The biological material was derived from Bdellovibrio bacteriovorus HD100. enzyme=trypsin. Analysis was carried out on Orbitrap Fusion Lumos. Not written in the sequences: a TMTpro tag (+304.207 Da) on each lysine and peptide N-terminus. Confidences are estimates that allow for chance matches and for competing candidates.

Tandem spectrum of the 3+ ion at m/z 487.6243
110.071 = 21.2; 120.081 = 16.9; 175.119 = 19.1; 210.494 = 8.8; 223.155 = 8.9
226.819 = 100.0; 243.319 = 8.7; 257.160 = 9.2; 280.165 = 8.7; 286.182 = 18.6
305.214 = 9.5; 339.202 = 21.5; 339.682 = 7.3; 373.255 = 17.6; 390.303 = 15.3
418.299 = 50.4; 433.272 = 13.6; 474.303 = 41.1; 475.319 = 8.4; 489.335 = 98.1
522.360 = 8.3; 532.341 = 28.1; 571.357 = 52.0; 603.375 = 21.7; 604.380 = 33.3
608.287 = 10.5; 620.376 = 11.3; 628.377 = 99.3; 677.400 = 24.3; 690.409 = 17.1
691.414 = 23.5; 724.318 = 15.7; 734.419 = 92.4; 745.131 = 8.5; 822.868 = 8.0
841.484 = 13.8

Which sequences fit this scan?
1. IAMGGVGPTVVR, almost certain, 99%

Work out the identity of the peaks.
175.119  y1+
257.160  y2-NH3+
286.182  y5++
305.214  whole tag
373.255  y3+
390.303  a1+
418.299  b1+
474.303  y4+
489.335  b2+
571.357  y5+
620.376  b3+
628.377  y6+
677.400  b4+
734.419  b5+
841.484  y9+